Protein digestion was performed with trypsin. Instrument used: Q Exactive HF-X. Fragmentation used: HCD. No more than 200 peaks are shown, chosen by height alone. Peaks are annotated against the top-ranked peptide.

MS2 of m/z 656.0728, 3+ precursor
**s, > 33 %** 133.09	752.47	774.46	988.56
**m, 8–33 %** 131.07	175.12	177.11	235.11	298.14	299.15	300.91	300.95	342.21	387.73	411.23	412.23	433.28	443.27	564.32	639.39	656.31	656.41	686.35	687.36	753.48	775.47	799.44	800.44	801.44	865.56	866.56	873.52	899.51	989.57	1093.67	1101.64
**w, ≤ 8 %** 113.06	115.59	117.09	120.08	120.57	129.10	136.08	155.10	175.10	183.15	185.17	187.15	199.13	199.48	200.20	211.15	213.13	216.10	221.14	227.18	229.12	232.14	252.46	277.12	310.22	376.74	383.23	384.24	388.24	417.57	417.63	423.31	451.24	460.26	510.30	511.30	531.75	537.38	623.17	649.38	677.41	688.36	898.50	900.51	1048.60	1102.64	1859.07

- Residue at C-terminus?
  The residue is arginine (R).

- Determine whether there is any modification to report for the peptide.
  No, there is none to report.

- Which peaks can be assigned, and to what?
  175.12  y1 +R
451.24  y3 +FE
564.32  y4 +L
677.41  y5 +L
774.46  y6 +P
387.73  y6²⁺
873.52  y7 +V
988.56  y8 +D
1101.64  y9 +I
216.10  b2 +SQ
443.27  b4 +KV
639.39  b6 +PV
752.47  b7 +L
376.74  b7²⁺
865.56  b8 +I
433.28  b8²⁺
1093.67  b10 +ID
183.15  int(PL-CO)
211.15  int(PL)
227.18  int(LI)
229.12  int(ID)
277.12  int(FE)
310.22  int(PVL)
342.21  int(IID)
120.08  imm(F)
388.24  y6²⁺ isotope
753.48  b7 isotope
775.47  y6 isotope
866.56  b8 isotope
989.57  y8 isotope
1102.64  y9 isotope

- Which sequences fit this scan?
  1) SQKVPVLIIDVPLLFER (prob. 99%)

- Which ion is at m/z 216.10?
  m/z 216.10 is due to b2, that is, the first 2 residues (SQ), charge 1+.

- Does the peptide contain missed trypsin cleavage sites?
  The chain stayed uncut after K3, which makes 1.